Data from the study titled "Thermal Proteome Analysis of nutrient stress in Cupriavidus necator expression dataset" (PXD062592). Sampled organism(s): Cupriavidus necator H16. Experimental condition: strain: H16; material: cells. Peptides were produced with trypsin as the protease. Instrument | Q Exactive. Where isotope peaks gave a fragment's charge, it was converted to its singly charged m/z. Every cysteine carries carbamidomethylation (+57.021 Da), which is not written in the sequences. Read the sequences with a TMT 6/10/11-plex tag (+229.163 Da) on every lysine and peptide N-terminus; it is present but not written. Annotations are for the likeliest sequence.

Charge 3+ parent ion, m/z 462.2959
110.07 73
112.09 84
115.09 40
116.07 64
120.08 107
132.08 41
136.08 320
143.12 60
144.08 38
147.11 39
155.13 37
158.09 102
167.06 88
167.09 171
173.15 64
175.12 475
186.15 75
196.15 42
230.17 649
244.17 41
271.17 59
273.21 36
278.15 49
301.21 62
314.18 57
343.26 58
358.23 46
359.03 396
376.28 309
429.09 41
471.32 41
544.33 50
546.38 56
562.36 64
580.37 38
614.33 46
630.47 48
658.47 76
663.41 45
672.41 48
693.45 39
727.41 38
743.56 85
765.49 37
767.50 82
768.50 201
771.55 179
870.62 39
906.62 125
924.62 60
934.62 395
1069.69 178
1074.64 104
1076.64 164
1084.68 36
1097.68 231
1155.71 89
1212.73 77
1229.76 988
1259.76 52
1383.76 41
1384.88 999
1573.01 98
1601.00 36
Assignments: y1 at 175.12, y4 at 614.33, y5 at 727.41, y6 at 1084.68, b1 at 301.21, b2 at 658.47, b3 at 771.55, b4 at 934.62, b5 at 1097.68, y1-NH3 at 158.09, y2-NH3 at 271.17, a1 at 273.21, a2 at 630.47, a3 at 743.56, a4 at 906.62, a5 at 1069.69, precursor at 1384.88, imm R-NH3 at 112.09, imm Y at 136.08, whole tag at 230.17
Interpretation: AKLYYLR
Probability correct: 99%
Other contenders: none
Modified residues: only the fixed ones; Formula: C61[13C]8H111N13[15N]2O14; Calculated monoisotopic mass: 1383.8644 Da; Share of listed intensity explained: 49%; Bond coverage: 6 of 6; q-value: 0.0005; Protein: Large ribosomal subunit protein bL19 (rplS, Q0KD78); Residues: 99-105; Organism: Cupriavidus necator